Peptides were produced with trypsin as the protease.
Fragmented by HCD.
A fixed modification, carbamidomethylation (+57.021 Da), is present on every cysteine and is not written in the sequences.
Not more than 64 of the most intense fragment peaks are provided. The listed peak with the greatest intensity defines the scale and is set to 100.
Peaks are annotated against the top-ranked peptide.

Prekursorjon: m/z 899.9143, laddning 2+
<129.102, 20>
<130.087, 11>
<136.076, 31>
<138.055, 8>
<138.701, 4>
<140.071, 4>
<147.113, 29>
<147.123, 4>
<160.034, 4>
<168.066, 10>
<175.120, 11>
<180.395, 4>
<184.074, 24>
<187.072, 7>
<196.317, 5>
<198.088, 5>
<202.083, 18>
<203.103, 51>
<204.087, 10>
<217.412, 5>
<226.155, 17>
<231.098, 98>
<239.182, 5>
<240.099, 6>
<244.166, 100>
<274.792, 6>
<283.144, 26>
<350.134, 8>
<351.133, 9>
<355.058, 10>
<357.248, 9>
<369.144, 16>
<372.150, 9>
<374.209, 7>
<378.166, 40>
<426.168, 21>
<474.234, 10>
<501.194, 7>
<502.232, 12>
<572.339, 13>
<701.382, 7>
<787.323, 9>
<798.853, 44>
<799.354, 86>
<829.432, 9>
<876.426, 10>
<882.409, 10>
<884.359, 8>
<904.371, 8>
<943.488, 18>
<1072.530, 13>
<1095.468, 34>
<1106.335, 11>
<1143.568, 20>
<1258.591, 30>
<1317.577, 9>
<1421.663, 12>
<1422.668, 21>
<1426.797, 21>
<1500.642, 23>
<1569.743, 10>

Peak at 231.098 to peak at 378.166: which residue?
The separation is 147.068, consistent with phenylalanine (F) at residue mass 147.068.

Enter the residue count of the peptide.
The peptide is 15 residues long.

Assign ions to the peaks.
  147.113 y1
  244.166 y2
  357.248 y3
  572.339 y5
  701.382 y6
  829.432 y7
  943.488 y8
  1072.530 y9
  1143.568 y10
  1258.591 y11
  1421.663 y12
  231.098 b2
  378.166 b3
  129.102 y1-H2O
  130.087 y1-NH3
  226.155 y2-H2O
  203.103 a2
  187.072 int. DA
  350.134 int. YDA
  372.150 int. ENQ
  426.168 int. FYD
  501.194 int. ENQE
  136.076 imm Y
  1422.668 y12 13C

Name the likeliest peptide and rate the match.
* TEFYDAENQENTIPK: 0.99

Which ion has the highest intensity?
m/z 244.166 is identified as y2, representing the last 2 residues (PK), charge 1+.

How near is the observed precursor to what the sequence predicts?
Expected m/z 899.9101; deviation +4.6 ppm.

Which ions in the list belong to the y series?
y1, y2, y3, y5, y6, y7, y8, y9, y10, y11 and y12.

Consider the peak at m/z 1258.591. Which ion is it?
mz=1258.591; ion=y11; description=the last 11 residues (DAENQENTIPK), charge 1+